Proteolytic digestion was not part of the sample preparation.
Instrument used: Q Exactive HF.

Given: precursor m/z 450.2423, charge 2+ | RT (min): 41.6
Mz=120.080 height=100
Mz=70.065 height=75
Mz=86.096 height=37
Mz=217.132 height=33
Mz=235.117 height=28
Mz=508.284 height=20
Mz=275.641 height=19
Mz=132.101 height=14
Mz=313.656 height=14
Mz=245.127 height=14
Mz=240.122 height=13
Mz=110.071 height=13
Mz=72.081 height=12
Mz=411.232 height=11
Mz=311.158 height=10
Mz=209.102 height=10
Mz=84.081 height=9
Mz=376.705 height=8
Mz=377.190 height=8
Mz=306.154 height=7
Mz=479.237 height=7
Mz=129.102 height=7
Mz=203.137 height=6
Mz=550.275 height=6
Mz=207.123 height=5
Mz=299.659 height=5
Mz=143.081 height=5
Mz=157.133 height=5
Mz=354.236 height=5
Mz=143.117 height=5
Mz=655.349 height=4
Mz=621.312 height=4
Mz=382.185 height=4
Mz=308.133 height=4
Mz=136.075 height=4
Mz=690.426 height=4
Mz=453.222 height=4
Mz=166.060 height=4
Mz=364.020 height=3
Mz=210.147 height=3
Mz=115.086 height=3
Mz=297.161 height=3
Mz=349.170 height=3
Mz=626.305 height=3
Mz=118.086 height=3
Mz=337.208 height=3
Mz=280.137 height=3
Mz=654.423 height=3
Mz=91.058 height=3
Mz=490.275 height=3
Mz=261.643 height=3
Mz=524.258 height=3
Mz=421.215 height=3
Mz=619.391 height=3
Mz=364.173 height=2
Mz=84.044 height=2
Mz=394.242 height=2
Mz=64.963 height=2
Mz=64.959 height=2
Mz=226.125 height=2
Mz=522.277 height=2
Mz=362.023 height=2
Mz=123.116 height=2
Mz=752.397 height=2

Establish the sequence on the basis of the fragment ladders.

With a charge of 2+, the precursor at m/z 450.2423 amounts to 898.470 Da as a neutral molecule.

For the y series, read from the C-terminus and start from water plus a proton (19.018):
y1 132.101: +113.083 = L/I
y2 203.137: +71.036 = A
y4 411.232: +208.095 = maybe A + H; order not shown
y5 508.284: +97.052 = P
y6 655.349: +147.065 = F
y7 752.397: +97.048 = P
Delta mass, final y ion to intact peptide (MH+): 147.08 = F

b ions read from the N-terminal end; the starting point is a proton (1.007):
b2 245.127: +244.120 = maybe F + P, or L/I + M; order not shown
b(n) 626.305: +381.178 = unidentified residues
Difference between MH+ less water and the last b ion: 255.16 = maybe R + V; order not shown

Between the cleavages of b 626.305 and y 411.232, by the precursor mass: 137.05 = H
Between the cleavages of b 626.305 and y 203.137, by the precursor mass: 71.04 = A

Answer: the peptide is FPFPHAAI, with calculated mass 898.470 Da. The masses do not tell L from I, so that choice is not read from the ladders.

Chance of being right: 0.99
Ions assigned: 70.065 -> imm. P | 86.096 -> imm. L/I | 110.071 -> imm. H | 115.086 -> int(AA-CO) | 120.080 -> imm. F | 132.101 -> y1 | 143.081 -> int(AA) | 203.137 -> y2 | 207.123 -> int(PH-CO) | 209.102 -> int(HA) | 217.132 -> a2 | 235.117 -> int(PH) | 245.127 -> b2 | 280.137 -> int(HAA) | 306.154 -> int(PHA) | 313.656 -> b5^2 | 349.170 -> b6^2 | 376.705 -> y7^2 | 377.190 -> int(PHAA) | 382.185 -> int(FPH) | 411.232 -> y4 | 453.222 -> int(FPHA) | 479.237 -> int(PFPH) | 508.284 -> y5 | 550.275 -> int(PFPHA) | 621.312 -> int(PFPHAA) | 626.305 -> b5 | 655.349 -> y6 | 752.397 -> y7